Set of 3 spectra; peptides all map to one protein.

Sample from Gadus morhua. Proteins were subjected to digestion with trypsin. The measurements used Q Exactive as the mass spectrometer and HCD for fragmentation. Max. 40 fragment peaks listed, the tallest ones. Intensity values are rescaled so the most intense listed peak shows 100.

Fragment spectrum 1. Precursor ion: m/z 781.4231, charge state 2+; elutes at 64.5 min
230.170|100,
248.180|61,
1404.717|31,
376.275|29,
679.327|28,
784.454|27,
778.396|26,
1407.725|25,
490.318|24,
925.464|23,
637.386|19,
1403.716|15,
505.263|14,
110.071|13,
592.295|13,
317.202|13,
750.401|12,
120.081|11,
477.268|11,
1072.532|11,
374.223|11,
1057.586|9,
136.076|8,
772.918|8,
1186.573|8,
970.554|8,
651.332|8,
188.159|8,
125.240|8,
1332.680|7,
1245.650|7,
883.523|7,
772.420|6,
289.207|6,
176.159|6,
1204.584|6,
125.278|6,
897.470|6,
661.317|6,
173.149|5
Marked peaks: y1 at 376.275, y2 at 490.318, y3 at 637.386, y4 at 784.454, y5 at 883.523, y6 at 970.554, y7 at 1057.586, y9 at 1245.650, b1 at 317.202, b2 at 374.223, b3 at 505.263, b4 at 592.295, b5 at 679.327, b6 at 778.396, b7 at 925.464, b8 at 1072.532, b9 at 1186.573, b5-H2O at 661.317, a1 at 289.207, a3 at 477.268, a5 at 651.332, a6 at 750.401, a7 at 897.470, prec-H2O++ at 772.420, prec-NH3++ at 772.918, imm F at 120.081, tag ion at 230.170
Best match: (tmt)-SGMSSVFFNK(tmt)
Probability: 0.99

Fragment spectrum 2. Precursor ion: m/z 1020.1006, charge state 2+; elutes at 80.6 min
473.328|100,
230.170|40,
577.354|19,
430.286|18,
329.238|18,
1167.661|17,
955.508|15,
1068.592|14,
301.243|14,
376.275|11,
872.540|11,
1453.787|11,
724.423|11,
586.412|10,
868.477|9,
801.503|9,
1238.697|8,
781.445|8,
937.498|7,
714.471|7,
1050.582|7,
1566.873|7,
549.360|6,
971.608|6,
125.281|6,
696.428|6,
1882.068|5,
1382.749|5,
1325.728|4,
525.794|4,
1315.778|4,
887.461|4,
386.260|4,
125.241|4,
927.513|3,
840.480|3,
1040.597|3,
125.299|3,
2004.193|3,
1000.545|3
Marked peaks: y1 at 376.275, y2 at 473.328, y3 at 586.412, y5 at 714.471, y6 at 801.503, y7 at 872.540, y8 at 971.608, y12 at 1315.778, b1 at 329.238, b2 at 430.286, b3 at 577.354, b4 at 724.423, b5 at 781.445, b6 at 868.477, b7 at 955.508, b8 at 1068.592, b9 at 1167.661, b10 at 1238.697, b11 at 1325.728, b12 at 1382.749, b13 at 1453.787, b14 at 1566.873, b7-H2O at 937.498, b8-H2O at 1050.582, a1 at 301.243, a3 at 549.360, a4 at 696.428, a6 at 840.480, a7 at 927.513, a8 at 1040.597, tag ion at 230.170
Best match: (tmt)-VTFFGSSLVASGALPK(tmt)
Probability: 0.99

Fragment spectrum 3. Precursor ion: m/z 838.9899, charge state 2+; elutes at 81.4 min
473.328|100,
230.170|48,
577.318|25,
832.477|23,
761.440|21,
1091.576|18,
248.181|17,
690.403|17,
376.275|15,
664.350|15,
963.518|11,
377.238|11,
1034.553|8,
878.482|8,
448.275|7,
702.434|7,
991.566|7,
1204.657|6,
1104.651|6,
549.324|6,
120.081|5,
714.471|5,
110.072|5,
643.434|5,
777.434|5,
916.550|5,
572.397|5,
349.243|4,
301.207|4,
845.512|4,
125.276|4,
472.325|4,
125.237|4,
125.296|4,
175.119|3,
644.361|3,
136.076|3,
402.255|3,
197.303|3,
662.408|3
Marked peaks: y1 at 376.275, y2 at 473.328, y4 at 643.434, y5 at 714.471, y6 at 845.512, y7 at 916.550, b1 at 377.238, b2 at 448.275, b3 at 577.318, b4 at 690.403, b5 at 761.440, b6 at 832.477, b7 at 963.518, b8 at 1034.553, b9 at 1091.576, b10 at 1204.657, a1 at 349.243, a3 at 549.324, a4 at 662.408, imm F at 120.081, tag ion at 230.170
Best match: (tmt)-FAELAAMAGIPK(tmt)
Probability: 0.90

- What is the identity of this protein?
  10-formyltetrahydrofolate dehydrogenase (aldh1l1, A0A8C5B7S4).

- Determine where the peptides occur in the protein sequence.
  VTFFGSSLVASGALPK (274-289), FAELAAMAGIPK (636-647), SGMSSVFFNK (721-730).

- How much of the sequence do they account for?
  Of the 929 residues in the protein, the peptides cover 38, or 4%.